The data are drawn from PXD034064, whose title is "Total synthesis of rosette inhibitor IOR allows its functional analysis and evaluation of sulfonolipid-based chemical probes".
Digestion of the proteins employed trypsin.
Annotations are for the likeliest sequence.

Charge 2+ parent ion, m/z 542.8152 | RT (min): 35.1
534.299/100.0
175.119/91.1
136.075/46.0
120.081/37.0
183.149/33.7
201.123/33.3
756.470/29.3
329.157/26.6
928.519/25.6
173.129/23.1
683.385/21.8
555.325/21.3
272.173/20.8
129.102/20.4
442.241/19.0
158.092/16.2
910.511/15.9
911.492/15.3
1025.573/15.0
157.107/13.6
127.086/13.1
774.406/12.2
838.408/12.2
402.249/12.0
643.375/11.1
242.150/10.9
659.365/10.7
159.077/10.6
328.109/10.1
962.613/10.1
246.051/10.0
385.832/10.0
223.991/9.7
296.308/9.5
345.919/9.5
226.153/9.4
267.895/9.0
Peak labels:
157.11  y1-H2O
158.09  y1-NH3
175.12  y1
242.15  int(IQ)
329.16  b3
402.25  y3
442.24  b4
534.30  precursor-NH3++
555.33  b5
683.39  b6
756.47  y6
910.51  b8
911.49  y8-NH3
928.52  y8
Shortlist: {"RGDIIQLNR": 0.99}
Modifications: none | Chemical formula: C45H81N17O14 | Error: +0.9 ppm | Bonds covered: 6 of 8 | From protein: Bifunctional aminoacyl-tRNA synthetase (PTSG_05484, F2UBC5) | Neutral mass: 1083.616 Da